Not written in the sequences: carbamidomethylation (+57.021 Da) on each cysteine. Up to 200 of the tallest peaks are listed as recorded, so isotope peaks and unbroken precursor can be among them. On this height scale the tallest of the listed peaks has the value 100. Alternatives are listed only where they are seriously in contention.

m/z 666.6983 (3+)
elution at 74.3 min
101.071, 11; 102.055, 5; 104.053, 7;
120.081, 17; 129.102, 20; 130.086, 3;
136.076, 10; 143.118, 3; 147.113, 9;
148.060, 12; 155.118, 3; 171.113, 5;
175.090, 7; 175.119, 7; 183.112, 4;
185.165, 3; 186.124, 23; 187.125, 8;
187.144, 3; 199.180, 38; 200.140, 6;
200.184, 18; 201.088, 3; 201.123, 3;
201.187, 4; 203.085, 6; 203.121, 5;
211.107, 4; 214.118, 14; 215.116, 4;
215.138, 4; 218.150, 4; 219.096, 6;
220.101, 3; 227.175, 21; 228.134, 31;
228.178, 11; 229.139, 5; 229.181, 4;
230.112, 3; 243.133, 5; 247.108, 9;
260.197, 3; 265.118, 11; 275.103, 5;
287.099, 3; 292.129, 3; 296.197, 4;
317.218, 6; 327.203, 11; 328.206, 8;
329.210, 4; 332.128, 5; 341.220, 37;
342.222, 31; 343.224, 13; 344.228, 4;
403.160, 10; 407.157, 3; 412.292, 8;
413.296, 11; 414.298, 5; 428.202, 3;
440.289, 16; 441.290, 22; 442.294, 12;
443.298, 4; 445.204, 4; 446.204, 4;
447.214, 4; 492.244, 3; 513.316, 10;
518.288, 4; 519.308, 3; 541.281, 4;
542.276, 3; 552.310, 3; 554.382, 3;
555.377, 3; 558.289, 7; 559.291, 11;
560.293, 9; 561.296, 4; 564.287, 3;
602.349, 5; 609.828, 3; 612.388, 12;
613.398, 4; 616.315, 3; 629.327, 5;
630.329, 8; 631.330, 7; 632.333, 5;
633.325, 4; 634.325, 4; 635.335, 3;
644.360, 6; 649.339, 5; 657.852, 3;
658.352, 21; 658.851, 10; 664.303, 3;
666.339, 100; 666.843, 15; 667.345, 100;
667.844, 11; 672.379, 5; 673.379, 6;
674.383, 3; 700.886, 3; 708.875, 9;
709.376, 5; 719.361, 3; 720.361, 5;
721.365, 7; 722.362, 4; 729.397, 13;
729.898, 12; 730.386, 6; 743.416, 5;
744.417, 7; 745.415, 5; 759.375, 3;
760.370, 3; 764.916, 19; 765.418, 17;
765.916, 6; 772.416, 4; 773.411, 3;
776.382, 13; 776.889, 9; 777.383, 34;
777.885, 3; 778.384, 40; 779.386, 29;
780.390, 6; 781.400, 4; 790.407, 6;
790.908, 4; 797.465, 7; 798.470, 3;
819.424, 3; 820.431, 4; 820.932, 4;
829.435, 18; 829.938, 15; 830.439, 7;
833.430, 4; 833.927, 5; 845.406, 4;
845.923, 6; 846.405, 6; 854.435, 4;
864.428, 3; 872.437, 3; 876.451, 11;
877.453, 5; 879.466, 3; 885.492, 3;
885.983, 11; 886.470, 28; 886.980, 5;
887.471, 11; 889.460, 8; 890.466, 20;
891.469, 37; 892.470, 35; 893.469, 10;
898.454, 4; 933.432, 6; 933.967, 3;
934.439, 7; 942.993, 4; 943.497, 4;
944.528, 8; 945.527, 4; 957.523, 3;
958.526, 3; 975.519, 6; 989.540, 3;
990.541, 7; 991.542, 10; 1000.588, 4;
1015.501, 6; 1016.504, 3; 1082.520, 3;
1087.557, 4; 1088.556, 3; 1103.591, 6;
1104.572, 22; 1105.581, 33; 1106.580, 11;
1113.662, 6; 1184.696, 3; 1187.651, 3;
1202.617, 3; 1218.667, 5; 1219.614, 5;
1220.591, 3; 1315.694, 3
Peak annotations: y(1)+ +R at 175.12, y(5)+ at 612.39, y(7)+ +GQ at 797.47, y(8)+ +F at 944.53, y(10)+ +DK at 1187.65, y(12)++ +GV at 672.38, y(13)++ +G at 700.89, y(14)++ +G at 729.40, y(15)++ +A at 764.92, y(16)++ +E at 829.44, y(17)++ +I at 885.98, y(18)++ +N at 942.99, b(2)+ +LN at 228.13, b(3)+ +I at 341.22, y(16)-H2O++ at 820.43, b(2)-NH3+ at 211.11, b(16)-NH3++ at 790.41, a(2)+ at 200.14, internal GGV at 214.12, Q immonium at 101.07, E immonium at 102.06, F immonium at 120.08, b(2)+ 13C at 229.14, y(14)++ 13C at 729.90, y(15)++ 13C at 765.42, y(15)++ 13C2 at 765.92, b(16)-NH3++ 13C at 790.91, y(7)+ 13C at 798.47, y(16)-H2O++ 13C at 820.93, y(16)++ 13C at 829.94, y(16)++ 13C2 at 830.44, y(18)++ 13C at 943.50, y(8)+ 13C at 945.53
What it could be:
- LNIEAGGGVDKFGQPILNR (prob. 99%)
Modifications: none
Elemental formula: C88H144N26O27
Calculated mass: 1997.0694 Da
Precursor error: +1.8 ppm
Share of listed intensity explained: 18%
Measured neutral mass: 1997.073 Da
Likely co-fragmented peptide: EYQYTPDKVGMDELLAK (3+, m/z 667.33): y(1)+ at 147.11, y(2)+ at 218.15, y(7)+ at 819.42, y(8)+ at 876.45, y(9)+ at 975.52, y(12)+ at 1315.69

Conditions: Proteolysis: trypsin. Fragmentation by HCD; spectra measured on Orbitrap Exploris 480.